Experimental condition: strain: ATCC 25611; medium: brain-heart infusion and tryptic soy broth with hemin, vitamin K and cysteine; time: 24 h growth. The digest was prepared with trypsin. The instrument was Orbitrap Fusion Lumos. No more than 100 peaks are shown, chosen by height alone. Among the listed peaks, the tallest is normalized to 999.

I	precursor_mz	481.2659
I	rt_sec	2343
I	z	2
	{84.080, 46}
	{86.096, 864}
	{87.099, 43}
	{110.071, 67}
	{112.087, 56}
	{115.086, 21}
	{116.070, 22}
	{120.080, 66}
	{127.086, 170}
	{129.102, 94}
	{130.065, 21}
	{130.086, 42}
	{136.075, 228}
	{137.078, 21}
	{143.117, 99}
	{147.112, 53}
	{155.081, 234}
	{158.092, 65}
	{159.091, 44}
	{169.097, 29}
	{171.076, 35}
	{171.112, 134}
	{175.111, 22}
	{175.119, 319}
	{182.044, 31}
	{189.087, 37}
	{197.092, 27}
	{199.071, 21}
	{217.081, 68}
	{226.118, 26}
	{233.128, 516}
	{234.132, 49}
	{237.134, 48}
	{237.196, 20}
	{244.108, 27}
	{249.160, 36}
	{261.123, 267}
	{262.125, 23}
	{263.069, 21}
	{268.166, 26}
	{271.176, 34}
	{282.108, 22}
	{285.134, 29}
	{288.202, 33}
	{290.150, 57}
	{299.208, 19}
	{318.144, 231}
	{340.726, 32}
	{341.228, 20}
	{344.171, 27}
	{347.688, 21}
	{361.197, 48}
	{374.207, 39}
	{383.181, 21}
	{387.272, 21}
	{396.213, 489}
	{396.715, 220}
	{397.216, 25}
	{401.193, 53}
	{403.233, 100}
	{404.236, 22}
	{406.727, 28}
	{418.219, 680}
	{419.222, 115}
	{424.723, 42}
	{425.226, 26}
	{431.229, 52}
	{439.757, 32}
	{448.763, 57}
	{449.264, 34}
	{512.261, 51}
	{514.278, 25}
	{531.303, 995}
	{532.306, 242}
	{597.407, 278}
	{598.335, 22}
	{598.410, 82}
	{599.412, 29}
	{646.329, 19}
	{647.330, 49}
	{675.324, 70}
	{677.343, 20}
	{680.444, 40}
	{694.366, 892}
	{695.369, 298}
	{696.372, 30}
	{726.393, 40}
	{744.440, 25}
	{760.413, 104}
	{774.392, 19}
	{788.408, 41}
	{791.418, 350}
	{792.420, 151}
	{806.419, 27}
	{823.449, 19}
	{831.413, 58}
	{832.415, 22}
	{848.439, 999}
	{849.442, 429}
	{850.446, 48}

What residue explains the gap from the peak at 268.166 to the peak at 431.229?
The step is 163.063; tyrosine (Y) has residue mass 163.063 and matches it.

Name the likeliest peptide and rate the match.
IGPYLGWR
Posterior probability: 0.99
Not ruled out: none in contention

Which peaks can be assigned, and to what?
mz,ion
86.096,Imm-L/I
87.099,Imm-L/I isotope
112.087,Imm-R-NH3
127.086,GP-CO internal
136.075,Imm-Y
137.078,Imm-Y isotope
143.117,a2
155.081,GP internal
158.092,y1-NH3
159.091,Imm-W
171.112,b2
175.119,y1
233.128,PY-CO internal
234.132,PY-CO internal isotope
244.108,GW internal
261.123,PY internal
262.125,PY internal isotope
268.166,b3
318.144,GPY internal
344.171,y2-NH3
347.688,y5++
361.197,y2
374.207,PYL internal
396.213,y6++
396.715,y6++ isotope
397.216,y6++ 2nd isotope
401.193,y3-NH3
403.233,a4
404.236,a4 isotope
418.219,y3
419.222,y3 isotope
424.723,y7++
425.226,y7++ isotope
431.229,b4
514.278,y4-NH3
531.303,y4
532.306,y4 isotope
677.343,y5-NH3
694.366,y5
695.369,y5 isotope
696.372,y5 2nd isotope
774.392,y6-NH3
791.418,y6
792.420,y6 isotope
831.413,y7-NH3
832.415,y7-NH3 isotope
848.439,y7
849.442,y7 isotope
850.446,y7 2nd isotope

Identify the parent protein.
DUF4421 domain-containing protein (CUB97_10815, A0A2M8M3S0), residues 114 to 121; number of other genes with the same peptide: 13.